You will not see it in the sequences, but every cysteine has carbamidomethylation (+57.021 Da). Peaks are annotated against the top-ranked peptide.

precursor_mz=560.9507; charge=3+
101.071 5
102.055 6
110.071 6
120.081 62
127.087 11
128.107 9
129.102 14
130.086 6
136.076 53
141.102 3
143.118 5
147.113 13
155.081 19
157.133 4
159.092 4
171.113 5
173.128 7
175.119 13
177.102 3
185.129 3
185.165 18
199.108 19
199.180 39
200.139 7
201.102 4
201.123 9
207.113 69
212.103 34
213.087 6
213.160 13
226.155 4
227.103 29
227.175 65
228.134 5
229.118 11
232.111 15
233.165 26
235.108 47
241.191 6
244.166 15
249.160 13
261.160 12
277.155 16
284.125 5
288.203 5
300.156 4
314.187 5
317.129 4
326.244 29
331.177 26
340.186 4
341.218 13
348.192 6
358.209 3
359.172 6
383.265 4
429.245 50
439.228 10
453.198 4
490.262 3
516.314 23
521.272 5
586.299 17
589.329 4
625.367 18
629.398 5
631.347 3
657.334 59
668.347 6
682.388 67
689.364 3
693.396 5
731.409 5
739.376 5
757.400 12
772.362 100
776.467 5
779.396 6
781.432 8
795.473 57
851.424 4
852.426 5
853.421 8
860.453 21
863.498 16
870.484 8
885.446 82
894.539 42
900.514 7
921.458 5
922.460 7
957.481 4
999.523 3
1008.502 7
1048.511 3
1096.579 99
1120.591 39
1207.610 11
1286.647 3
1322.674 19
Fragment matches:
102.055 immonium E
110.071 immonium H
120.081 immonium F
127.087 a2
129.102 y1-H2O
130.086 y1-NH3
136.076 immonium Y
147.113 y1
155.081 b2
212.103 b3
226.155 y2-H2O
244.166 y2
331.177 a4
340.186 internal-PEI
358.209 y3
359.172 b4
453.198 internal-PEPE
521.272 y4
739.376 internal-PEIVHY
757.400 y6
870.484 y7
999.523 y8
1096.579 y9
1207.610 y10-H2O
1322.674 y11
Potential peptides: {"[+26.0157]-AGGFPEPEIVHYNPK": "85%"}
Mods: an acetaldehyde adduct on the N-terminus | Theoretical neutral mass: 1679.8308 Da | Order not shown by the fragments: A1-G2, P5-E6, V10-H11

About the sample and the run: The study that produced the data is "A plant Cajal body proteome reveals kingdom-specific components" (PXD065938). The sample was prepared from Nicotiana benthamiana. The sample: material: leaf nuclear fractions and isolated Cajal bodies; extract: fluorescence-activated sorted nuclei and particles, crosslink reversed; method: label-free, Orbitrap Exploris 480, top20 HCD; pooled peak list. The protein sample was treated with trypsin for digestion. Processing: isotope clusters collapsed and converted to charge 1; other peaks left as measured.